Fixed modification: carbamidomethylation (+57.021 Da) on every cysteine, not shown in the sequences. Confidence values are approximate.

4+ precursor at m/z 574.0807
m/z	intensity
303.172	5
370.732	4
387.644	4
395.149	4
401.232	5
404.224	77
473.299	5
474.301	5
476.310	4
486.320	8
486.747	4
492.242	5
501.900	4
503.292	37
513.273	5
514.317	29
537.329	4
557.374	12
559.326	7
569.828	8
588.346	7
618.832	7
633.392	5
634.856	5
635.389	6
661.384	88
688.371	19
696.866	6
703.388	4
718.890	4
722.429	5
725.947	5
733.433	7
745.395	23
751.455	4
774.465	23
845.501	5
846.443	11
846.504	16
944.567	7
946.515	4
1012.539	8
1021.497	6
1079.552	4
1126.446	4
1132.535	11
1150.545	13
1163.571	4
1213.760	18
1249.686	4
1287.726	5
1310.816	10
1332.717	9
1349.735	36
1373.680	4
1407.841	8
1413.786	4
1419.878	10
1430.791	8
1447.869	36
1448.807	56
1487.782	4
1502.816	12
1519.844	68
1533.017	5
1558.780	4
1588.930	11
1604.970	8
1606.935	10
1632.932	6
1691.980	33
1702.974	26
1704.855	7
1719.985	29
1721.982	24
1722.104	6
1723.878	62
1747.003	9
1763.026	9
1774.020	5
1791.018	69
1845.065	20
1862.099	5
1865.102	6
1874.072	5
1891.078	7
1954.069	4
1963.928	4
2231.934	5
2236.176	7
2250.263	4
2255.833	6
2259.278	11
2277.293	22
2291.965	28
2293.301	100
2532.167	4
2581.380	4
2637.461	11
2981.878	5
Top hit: MRLLFLAVLRPHTGNAVTAGR (99%)
Mods: none | Molecular formula: C102H173N33O25S | Theoretical neutral mass: 2292.3001 Da | Explained intensity: 64%
Annotation: 303.172 is y3 | 401.232 is b3 | 404.224 is y4 | 486.320 is a4 | 503.292 is y5 | 514.317 is b4 | 569.828 is parent-17^4 | 618.832 is y12^2 | 633.392 is a5 | 661.384 is b5 | 688.371 is y7 | 745.395 is y8 | 774.465 is b6 | 845.501 is b7 | 846.443 is y9 | 944.567 is b8 | 1213.760 is b10 | 1310.816 is b11 | 1332.717 is y13-17 | 1349.735 is y13 | 1419.878 is a12 | 1430.791 is y14-18 | 1447.869 is b12 | 1448.807 is y14 | 1502.816 is y15-17 | 1519.844 is y15 | 1588.930 is b14-17 | 1632.932 is y16 | 1691.980 is a15 | 1702.974 is b15-17 | 1719.985 is b15 | 1763.026 is a16 | 1791.018 is b16 | 2293.301 is parent

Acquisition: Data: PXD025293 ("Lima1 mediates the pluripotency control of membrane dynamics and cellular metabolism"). Organism of origin: Mus musculus. The study examines the role of Lima1 in mouse embryos and pluripotent stem cells, including its control by the naive pluripotency circuit and its function in membrane blebbing and mitochondrial energetics. This proteomics dataset identifies potential Lima1 interactors by proximity-dependent biotinylation followed by enrichment of biotinylated peptides. Recorded for this sample: treatment: proximity-dependent biotinylation of Lima1 interactors; extract: anti-biotin antibody enrichment of biotinylated peptides. Cleaved with trypsin. Acquired on timsTOF Pro. Processing: isotope clusters collapsed and converted to charge 1; other peaks left as measured.